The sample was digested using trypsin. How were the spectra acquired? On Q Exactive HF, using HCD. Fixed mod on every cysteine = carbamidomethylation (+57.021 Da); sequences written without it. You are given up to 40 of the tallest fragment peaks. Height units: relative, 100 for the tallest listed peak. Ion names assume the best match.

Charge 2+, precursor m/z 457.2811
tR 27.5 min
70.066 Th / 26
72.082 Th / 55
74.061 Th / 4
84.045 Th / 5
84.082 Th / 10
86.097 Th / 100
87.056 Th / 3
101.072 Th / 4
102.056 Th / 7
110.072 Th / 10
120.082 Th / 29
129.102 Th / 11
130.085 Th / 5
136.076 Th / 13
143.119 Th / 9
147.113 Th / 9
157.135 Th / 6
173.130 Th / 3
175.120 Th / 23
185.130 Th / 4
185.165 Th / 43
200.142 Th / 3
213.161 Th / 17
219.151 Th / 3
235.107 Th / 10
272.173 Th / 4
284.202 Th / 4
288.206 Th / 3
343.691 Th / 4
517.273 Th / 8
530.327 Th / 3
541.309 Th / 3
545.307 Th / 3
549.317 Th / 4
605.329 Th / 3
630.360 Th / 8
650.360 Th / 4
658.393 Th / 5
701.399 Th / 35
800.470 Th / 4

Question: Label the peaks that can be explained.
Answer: y1 = 175.120, y4 = 517.273, y5 = 630.360, y6 = 701.399, y7 = 800.470, b2 = 213.161, b3 = 284.202, a2 = 185.165, internal AL-CO = 157.135, internal AL = 185.130, immonium V = 72.082, immonium L/I = 86.097, immonium N = 87.056

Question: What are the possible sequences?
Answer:
1. LVALNLDR 99%

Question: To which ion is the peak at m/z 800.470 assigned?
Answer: m/z 800.470 is y7: the last 7 residues (VALNLDR), charge 1+.

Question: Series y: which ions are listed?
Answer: y1, y4, y5, y6 and y7.

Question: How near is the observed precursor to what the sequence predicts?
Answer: A theoretical m/z of 457.2769 puts the error at +9.2 ppm.

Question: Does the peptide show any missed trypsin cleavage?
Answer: No missed cleavages.